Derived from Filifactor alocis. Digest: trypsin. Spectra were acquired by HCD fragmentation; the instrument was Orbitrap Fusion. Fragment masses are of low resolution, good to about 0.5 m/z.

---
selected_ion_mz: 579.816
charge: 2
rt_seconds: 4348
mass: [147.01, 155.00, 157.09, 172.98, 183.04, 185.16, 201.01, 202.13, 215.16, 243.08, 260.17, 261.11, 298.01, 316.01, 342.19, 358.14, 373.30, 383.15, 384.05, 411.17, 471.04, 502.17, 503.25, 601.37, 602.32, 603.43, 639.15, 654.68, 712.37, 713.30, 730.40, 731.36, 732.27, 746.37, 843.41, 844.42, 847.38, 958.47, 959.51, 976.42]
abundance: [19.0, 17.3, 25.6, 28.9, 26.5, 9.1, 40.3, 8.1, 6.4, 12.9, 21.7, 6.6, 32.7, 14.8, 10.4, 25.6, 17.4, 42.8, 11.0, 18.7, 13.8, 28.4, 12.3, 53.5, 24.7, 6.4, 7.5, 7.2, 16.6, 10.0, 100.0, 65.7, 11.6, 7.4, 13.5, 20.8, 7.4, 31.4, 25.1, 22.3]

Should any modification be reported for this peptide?
No modification to report.

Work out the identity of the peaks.
| m/z | ion |
|---|---|
| 730.40 | y6 |
| 601.37 | y5 |
| 201.01 | b2 |
| 298.01 | b3-H2O |
| 958.47 | y8 |
| 172.98 | a2 |
| 502.17 | y4 |
| 183.04 | b2-H2O |
| 602.32 | y5 iso1 |
| 260.17 | y2 |
| 147.01 | y1 |
| 411.17 | b4-H2O |
| 373.30 | y3 |
| 712.37 | y6-H2O |
| 316.01 | b3 |
| 843.41 | y7 |
| 243.08 | y2-NH3 |
| 503.25 | y4 iso1 |
| 639.15 | b6-H2O |

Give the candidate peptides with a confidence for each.
1. EADIEVELLK (99%)

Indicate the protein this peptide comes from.
4-hydroxy-3-methylbut-2-en-1-yl diphosphate synthase (flavodoxin) (ispG, D6GRA8), residues 335 to 344.

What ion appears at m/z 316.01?
For m/z 316.01, the assignment is b3: the first 3 residues (EAD), charge 1+.

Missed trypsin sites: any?
None.